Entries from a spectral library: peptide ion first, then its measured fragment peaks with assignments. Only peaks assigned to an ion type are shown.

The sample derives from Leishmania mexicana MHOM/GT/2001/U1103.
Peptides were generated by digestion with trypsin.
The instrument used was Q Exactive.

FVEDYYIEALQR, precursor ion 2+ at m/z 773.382
[120.081] 968 imm(F)
[136.076] 303 imm(Y)
[175.119] 217 y1
[219.149] 1000 a2
[245.077] 75 internal-ED
[247.144] 332 b2
[279.097] 33 internal-DY
[286.152] 74 y2-NH3
[303.177] 67 y2
[344.147] 49 internal-VED
[376.187] 26 b3
[399.236] 12 y3-NH3
[408.142] 80 internal-EDY
[416.263] 65 y3
[487.300] 272 y4
[491.210] 76 b4
[616.343] 340 y5
[729.426] 544 y6
[892.489] 544 y7
[1055.553] 403 y8
[1170.580] 310 y9
[1281.606] 87 y10-H2O
[1299.623] 571 y10
[1398.687] 12 y11
ID confidence: almost certain

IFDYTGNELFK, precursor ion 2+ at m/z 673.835
[120.081] 1000 imm(F)
[129.102] 101 y1-H2O
[130.086] 42 y1-NH3
[136.076] 171 imm(Y)
[147.113] 117 y1
[233.165] 776 a2
[261.159] 213 b2
[294.183] 70 y2
[301.114] 26 internal-GNE
[376.185] 65 b3
[402.162] 24 internal-TGNE
[407.265] 35 y3
[536.308] 54 y4
[707.375] 68 y6
[808.422] 86 y7
[971.477] 56 y8
[1086.505] 105 y9
[1233.585] 33 y10
ID confidence: almost certain

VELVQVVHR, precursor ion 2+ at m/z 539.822
[84.045] 89 imm(E-H2O)
[86.097] 748 imm(L/I)
[101.071] 36 imm(Q)
[102.055] 118 imm(E)
[110.072] 71 imm(H)
[158.093] 29 y1-NH3
[175.119] 473 y1
[185.165] 196 internal-LV-CO
[201.124] 564 a2
[213.160] 54 internal-LV
[215.139] 55 internal-EL-CO
[228.134] 71 internal-VQ
[229.118] 1000 b2
[243.134] 34 internal-EL
[295.150] 53 y2-NH3
[311.180] 34 y5-NH3++
[312.179] 134 y2
[341.221] 30 internal-LVQ
[342.203] 270 b3
[411.246] 184 y3
[510.314] 262 y4
[621.352] 78 y5-NH3
[638.374] 601 y5
[737.444] 398 y6
[850.530] 335 y7
[979.568] 73 y8
ID confidence: almost certain